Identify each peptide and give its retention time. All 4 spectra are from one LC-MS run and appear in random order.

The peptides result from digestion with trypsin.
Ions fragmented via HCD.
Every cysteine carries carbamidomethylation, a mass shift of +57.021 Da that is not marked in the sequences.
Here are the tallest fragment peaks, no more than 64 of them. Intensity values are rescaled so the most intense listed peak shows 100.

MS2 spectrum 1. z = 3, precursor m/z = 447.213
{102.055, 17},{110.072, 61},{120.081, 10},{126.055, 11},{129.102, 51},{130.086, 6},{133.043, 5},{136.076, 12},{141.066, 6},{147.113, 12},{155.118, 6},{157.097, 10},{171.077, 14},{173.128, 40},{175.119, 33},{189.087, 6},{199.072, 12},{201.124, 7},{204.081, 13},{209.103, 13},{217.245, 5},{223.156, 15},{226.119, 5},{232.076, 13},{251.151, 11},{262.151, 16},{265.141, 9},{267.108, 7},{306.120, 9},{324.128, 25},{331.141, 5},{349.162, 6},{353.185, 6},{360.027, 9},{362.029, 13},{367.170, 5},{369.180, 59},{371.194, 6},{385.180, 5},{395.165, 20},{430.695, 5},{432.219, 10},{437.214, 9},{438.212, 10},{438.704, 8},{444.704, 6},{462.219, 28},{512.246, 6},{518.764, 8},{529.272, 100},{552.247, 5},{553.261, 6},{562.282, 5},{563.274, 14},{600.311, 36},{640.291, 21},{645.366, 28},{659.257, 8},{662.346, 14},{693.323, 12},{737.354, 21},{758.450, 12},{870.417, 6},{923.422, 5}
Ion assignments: 102.055 a1 | 110.072 imm H | 175.119 y1 | 189.087 a2 | 199.072 b2-H2O | 226.119 internal APG | 265.141 y5^2 | 306.120 internal GEH-H2O | 324.128 internal GEH | 395.165 internal GEHA | 432.219 y4 | 437.214 internal IGEH | 462.219 y9^2 | 512.246 y5-NH3 | 518.764 y10^2 | 529.272 y5 | 562.282 y11^2 | 600.311 y6 | 923.422 y9
Assignment: ESSIGEHAPGAER (prob. 0.99)
Eluted at 33.1 min

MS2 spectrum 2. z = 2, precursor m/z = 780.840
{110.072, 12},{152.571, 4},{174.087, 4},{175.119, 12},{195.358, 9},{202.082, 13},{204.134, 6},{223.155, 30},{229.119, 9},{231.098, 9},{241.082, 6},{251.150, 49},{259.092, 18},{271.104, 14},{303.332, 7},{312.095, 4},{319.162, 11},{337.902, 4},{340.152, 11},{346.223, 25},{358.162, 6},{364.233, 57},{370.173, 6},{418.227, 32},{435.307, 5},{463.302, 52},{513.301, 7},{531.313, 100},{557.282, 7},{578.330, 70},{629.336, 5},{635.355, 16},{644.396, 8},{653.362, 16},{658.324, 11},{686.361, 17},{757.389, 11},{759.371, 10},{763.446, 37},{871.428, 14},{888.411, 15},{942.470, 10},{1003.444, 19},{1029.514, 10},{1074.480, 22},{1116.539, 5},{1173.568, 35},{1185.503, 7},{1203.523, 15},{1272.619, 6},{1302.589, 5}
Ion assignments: 110.072 imm H | 175.119 y1 | 231.098 a2 | 241.082 b2-H2O | 259.092 b2 | 340.152 b3-H2O | 358.162 b3 | 557.282 y5 | 658.324 y6 | 759.371 y7 | 888.411 y8 | 1003.444 y9 | 1074.480 y10 | 1185.503 y11-H2O | 1203.523 y11 | 1302.589 y12
Assignment: EEVEADETTSSAHR (prob. 0.99)
Looks chimeric with: NSSVGSSANAGPTQQR (2+), giving 202.082 b2 | 629.336 y5 | 686.361 y6 | 757.389 y7 | 942.470 y9 | 1116.539 y11 | 1272.619 y13
Eluted at 30.0 min

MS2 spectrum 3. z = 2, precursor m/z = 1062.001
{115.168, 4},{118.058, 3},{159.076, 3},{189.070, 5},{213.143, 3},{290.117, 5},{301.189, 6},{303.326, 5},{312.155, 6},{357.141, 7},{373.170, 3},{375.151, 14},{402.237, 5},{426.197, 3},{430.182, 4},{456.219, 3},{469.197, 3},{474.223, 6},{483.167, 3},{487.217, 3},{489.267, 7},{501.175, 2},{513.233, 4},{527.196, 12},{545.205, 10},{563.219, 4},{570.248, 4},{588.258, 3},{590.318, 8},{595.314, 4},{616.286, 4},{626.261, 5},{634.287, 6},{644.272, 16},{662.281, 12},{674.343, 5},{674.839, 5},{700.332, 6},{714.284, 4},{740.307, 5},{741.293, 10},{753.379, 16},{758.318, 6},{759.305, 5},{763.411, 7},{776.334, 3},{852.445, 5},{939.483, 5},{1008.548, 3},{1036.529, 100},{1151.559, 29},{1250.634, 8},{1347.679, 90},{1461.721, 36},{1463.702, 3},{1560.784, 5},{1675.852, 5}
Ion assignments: 159.076 internal TG | 189.070 b2 | 290.117 b3 | 301.189 y3 | 312.155 internal PVD | 373.170 internal GTDV | 375.151 internal TGTD | 402.237 y4 | 426.197 internal DVNP | 430.182 b5-H2O | 489.267 y5 | 545.205 b6-H2O | 563.219 b6 | 590.318 y6 | 595.314 internal PVDPSV | 634.287 a7 | 644.272 b7-H2O | 662.281 b7 | 674.343 y13^2 | 674.839 y13^2 iso1 | 753.379 y7 | 758.318 b8-H2O | 759.305 b8-NH3 | 776.334 b8 | 852.445 y8 | 939.483 y9 | 1036.529 y10 | 1151.559 y11 | 1250.634 y12 | 1347.679 y13 | 1461.721 y14 | 1560.784 y15
Assignment: GMTGTDVNPVDPSVYTSTGPK (prob. 0.99)
Eluted at 87.0 min

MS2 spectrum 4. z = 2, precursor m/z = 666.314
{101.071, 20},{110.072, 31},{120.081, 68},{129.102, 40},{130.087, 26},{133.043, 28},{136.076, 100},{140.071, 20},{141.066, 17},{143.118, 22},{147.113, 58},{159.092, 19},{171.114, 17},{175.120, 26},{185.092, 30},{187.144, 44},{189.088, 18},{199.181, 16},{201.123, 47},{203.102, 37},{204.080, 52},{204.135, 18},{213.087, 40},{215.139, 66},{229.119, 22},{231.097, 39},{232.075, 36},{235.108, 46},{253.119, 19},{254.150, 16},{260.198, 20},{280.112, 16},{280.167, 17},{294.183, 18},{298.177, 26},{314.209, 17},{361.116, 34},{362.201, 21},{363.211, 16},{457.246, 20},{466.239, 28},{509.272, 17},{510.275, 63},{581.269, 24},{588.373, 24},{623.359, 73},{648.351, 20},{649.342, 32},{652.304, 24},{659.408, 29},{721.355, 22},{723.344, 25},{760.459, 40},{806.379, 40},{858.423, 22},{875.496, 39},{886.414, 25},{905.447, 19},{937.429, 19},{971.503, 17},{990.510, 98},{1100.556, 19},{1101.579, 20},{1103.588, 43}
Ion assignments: 101.071 imm Q | 120.081 imm F | 129.102 y1-H2O | 130.087 y1-NH3 | 133.043 a1 | 136.076 imm Y | 147.113 y1 | 204.080 a2 | 232.075 b2 | 294.183 y2 | 361.116 b3 | 457.246 y3 | 858.423 y6 | 971.503 y7 | 1100.556 y8
Assignment: CAELCQIYFK (prob. 0.99)
Eluted at 84.0 min